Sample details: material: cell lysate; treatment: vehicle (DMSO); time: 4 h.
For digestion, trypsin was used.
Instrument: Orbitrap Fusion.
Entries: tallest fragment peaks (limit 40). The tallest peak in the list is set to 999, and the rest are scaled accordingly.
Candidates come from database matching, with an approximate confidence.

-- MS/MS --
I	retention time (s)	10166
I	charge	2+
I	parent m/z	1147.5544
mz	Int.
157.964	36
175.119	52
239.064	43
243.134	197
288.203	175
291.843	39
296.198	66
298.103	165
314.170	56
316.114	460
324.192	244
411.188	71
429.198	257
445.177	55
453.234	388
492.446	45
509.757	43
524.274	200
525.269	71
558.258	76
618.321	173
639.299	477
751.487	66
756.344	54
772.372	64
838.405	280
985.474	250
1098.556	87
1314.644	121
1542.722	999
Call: [Gln->pyro-Glu]-QVIEADIPMSELFGYNTDLR
Reliability: very strong, 99%
Calculated mass: 2293.0936 Da; Matched intensity: 90%; Bonds covered: 12 of 19; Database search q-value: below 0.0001; Neutral mass: 2293.094 Da; Order not shown by the fragments: Q1-I3, P8-M9, S10-E11, G14-Y15, N16-D18
Ions assigned: 175.12 = y1, 288.20 = y2, 618.32 = y5, 838.41 = y7, 985.47 = y8, 1098.56 = y9, 1314.64 = y11, 1542.72 = y13, 324.19 = b3, 453.23 = b4, 524.27 = b5, 639.30 = b6, 296.20 = a3, 243.13 = int. IE, 298.10 = int. EAD-H2O, 314.17 = int. IEA, 316.11 = int. EAD, 429.20 = int. IEAD, 445.18 = int. PMSE, 558.26 = int. PMSEL